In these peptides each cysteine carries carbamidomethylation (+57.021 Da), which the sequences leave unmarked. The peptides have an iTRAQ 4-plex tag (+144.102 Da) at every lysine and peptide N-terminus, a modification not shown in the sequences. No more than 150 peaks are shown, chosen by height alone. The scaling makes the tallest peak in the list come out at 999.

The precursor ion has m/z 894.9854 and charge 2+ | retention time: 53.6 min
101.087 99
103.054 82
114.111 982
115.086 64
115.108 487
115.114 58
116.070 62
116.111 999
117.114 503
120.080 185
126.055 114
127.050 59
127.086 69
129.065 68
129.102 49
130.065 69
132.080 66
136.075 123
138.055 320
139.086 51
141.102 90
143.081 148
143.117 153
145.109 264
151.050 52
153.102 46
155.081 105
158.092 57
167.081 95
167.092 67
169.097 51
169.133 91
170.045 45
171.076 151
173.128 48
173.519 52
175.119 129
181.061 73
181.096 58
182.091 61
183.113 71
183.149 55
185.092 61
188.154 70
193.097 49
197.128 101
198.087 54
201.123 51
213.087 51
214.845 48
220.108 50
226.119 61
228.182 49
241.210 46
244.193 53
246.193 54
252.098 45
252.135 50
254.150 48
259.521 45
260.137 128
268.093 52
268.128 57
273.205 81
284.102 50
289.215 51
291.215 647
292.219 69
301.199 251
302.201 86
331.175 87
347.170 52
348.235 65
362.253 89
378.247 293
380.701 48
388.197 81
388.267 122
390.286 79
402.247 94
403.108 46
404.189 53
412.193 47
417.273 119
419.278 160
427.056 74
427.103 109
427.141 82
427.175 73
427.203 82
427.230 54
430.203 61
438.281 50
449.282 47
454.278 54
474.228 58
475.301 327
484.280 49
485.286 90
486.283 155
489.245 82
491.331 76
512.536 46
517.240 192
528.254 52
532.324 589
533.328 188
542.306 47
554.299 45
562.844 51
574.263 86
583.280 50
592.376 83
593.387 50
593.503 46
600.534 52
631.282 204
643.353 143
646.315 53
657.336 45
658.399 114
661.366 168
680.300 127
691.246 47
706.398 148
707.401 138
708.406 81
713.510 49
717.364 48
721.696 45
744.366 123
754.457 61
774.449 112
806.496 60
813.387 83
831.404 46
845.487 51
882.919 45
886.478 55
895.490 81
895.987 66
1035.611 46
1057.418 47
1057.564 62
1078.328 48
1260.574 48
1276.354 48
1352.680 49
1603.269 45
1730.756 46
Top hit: DAGEGGLSLAIEGPSK
Match confidence: 0.99
Competing matches: none close
Modifications: only the fixed ones | Formula: C71[13C]6H129N19[15N]2O27 | Monoisotopic mass: 1787.9509 Da | Precursor mass error: +3.0 ppm | Share of listed intensity explained: 44% | Protein: Filamin-A (FLNA, P21333) | Residues: 1892-1907 | Precursor neutral mass: 1787.956 Da | Residues the ladder does not order: none
Peak labels: 114.111 -> tag reporter; 115.108 -> tag reporter; 115.114 -> tag reporter; 116.111 -> tag reporter; 117.114 -> tag reporter; 145.109 -> intact tag; 260.137 -> b1; 273.205 -> y1-H2O; 291.215 -> y1; 292.219 -> y1 isotope; 331.175 -> b2; 378.247 -> y2; 388.197 -> b3; 475.301 -> y3; 489.245 -> a4; 517.240 -> b4; 532.324 -> y4; 533.328 -> y4 isotope; 574.263 -> b5; 631.282 -> b6; 643.353 -> y5-H2O; 661.366 -> y5; 744.366 -> b7; 774.449 -> y6; 813.387 -> b8-H2O; 831.404 -> b8; 845.487 -> y7; 886.478 -> parent-NH3^2+

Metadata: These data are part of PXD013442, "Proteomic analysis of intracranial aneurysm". This one is from Homo sapiens. Sample details: material: brain vessel tissue; groups in itraq mix: control and three intracranial aneurysm subgroups (pooled). The peptides come from proteins digested with trypsin. Acquisition: HCD on LTQ Orbitrap.